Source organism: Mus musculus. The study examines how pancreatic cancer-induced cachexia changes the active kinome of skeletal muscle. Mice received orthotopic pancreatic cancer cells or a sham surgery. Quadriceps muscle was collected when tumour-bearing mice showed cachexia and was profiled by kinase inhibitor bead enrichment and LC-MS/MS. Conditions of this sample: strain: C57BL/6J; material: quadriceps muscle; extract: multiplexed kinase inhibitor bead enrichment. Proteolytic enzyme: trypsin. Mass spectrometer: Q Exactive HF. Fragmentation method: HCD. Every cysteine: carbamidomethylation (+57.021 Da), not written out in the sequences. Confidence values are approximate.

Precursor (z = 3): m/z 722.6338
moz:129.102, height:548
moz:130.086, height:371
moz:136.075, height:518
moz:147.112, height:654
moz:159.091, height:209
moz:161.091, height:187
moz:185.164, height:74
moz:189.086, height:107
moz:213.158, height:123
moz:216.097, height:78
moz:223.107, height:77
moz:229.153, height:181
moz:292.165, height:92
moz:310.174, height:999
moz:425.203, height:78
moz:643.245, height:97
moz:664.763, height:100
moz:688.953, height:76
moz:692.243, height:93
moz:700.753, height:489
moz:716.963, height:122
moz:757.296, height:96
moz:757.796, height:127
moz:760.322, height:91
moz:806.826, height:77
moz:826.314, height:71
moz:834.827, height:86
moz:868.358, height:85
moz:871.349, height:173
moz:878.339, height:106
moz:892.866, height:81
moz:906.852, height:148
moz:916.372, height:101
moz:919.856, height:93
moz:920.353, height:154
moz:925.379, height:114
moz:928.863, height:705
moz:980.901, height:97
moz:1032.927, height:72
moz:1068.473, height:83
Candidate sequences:
1. TSQNSELNNMQDLVEDYK and a calcium ion in place of two protons (+37.947 Da), position not fixed by the fragments [0.40]
Matched peaks:
mz,ion
129.10,y1-H2O
130.09,y1-NH3
136.08,immonium Y
147.11,y1
161.09,a2
185.16,internal LV-CO
189.09,b2
213.16,internal LV
216.10,internal SQ
292.17,y2-H2O
310.17,y2
425.20,y3
688.95,y17^3
716.96,p-NH3^3
868.36,y14^2
916.37,y15-H2O^2
925.38,y15^2
980.90,y16-NH3^2
1032.93,y17^2